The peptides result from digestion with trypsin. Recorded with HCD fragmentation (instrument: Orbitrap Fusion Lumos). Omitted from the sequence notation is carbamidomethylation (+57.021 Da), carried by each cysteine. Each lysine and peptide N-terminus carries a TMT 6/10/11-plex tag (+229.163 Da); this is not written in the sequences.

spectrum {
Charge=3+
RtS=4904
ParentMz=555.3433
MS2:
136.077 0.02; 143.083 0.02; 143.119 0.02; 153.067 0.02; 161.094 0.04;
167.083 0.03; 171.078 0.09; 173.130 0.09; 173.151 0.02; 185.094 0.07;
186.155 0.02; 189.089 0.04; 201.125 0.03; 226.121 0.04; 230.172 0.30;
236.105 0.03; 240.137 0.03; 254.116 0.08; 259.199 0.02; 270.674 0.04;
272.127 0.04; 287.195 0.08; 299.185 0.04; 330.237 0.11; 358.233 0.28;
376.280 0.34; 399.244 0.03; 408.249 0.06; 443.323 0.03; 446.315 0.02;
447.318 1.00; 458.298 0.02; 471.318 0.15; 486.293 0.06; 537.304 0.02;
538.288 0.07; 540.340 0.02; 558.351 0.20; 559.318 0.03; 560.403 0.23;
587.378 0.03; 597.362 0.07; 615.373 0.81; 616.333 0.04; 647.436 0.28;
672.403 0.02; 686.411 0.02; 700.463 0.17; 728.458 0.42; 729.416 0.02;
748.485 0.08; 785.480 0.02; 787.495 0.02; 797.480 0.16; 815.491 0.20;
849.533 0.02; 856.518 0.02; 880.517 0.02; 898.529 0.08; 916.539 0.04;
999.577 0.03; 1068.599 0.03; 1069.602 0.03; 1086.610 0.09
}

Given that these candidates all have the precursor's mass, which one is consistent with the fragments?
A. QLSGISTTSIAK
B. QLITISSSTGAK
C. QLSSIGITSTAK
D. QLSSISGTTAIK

It is A, QLSGISTTSIAK.

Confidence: secure
Identified fragments: 161.094 (ST-CO internal), 171.078 (ST-H2O internal), 173.130 (LS-CO internal), 189.089 (ST internal), 201.125 (LS internal), 230.172 (whole tag), 330.237 (a1), 358.233 (b1), 376.280 (y1), 443.323 (a2), 447.318 (y2), 471.318 (b2), 540.340 (b3-H2O), 558.351 (b3), 560.403 (y3), 587.378 (a4), 597.362 (y10++), 615.373 (b4), 647.436 (y4), 700.463 (a5), 728.458 (b5), 748.485 (y5), 787.495 (a6), 797.480 (b6-H2O), 815.491 (b6), 849.533 (y6), 898.529 (b7-H2O), 916.539 (b7), 999.577 (b8-H2O), 1086.610 (b9-H2O)